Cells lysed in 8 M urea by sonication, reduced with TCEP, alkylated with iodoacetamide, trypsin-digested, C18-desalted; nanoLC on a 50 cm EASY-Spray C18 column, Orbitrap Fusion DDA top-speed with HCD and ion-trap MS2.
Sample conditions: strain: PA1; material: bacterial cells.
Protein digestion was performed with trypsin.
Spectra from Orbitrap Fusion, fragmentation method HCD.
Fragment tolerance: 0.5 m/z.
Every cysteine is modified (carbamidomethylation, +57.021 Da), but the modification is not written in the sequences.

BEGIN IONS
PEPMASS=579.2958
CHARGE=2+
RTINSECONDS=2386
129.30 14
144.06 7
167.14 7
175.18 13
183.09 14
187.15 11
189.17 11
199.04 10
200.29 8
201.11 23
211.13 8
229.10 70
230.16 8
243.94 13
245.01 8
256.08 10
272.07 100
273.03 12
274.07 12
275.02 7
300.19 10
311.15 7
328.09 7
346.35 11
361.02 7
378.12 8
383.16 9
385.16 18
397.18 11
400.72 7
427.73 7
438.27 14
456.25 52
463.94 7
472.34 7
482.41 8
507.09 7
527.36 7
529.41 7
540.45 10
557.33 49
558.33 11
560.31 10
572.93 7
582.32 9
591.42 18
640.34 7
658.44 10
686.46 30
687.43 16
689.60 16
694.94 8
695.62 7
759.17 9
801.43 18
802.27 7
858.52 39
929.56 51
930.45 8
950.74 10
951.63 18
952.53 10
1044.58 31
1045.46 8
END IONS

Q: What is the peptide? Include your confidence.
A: LDAGDETAIPR
Probability: 99%

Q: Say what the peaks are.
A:
* 175.18 = y1
* 201.11 = a2
* 211.13 = b2-H2O
* 229.10 = b2
* 272.07 = y2 or a3
* 300.19 = b3
* 385.16 = y3
* 438.27 = y4-H2O
* 456.25 = y4
* 472.34 = b5
* 557.33 = y5
* 558.33 = y5 13C
* 686.46 = y6
* 687.43 = y6 13C
* 801.43 = y7
* 802.27 = y7 13C
* 858.52 = y8
* 929.56 = y9
* 930.45 = y9 13C
* 1044.58 = y10
* 1045.46 = y10 13C

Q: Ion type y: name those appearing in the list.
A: y1, y3, y4, y5, y6, y7, y8, y9 and y10.